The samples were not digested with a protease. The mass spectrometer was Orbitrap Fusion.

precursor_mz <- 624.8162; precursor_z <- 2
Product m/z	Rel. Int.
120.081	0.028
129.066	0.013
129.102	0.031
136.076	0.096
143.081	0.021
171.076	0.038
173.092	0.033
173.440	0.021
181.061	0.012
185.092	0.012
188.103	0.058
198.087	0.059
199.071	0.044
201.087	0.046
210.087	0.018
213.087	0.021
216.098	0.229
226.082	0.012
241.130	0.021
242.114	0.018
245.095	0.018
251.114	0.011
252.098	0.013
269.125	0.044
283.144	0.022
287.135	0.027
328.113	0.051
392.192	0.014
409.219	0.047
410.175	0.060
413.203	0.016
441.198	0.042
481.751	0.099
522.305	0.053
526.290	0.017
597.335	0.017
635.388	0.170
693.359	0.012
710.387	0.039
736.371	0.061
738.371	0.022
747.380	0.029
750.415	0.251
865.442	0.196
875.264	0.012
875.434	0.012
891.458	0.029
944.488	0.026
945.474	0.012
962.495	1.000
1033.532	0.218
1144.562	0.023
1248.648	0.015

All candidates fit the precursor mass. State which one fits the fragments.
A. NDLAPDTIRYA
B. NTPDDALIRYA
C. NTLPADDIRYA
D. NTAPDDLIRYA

Answer: D

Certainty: 99%
Fragment ions:
- 409.22: y3
- 522.31: y4
- 635.39: y5
- 750.42: y6
- 865.44: y7
- 962.50: y8
- 481.75: y8²⁺
- 1033.53: y9
- 216.10: b2
- 287.14: b3
- 392.19: y3-NH3
- 944.49: y8-H2O
- 945.47: y8-NH3
- 198.09: b2-H2O
- 199.07: b2-NH3
- 269.13: b3-H2O
- 188.10: a2
- 173.09: TA internal
- 185.09: PD-CO internal
- 213.09: PD internal
- 328.11: PDD internal
- 441.20: PDDL internal
- 710.39: PDDLIR internal
- 136.08: immonium Y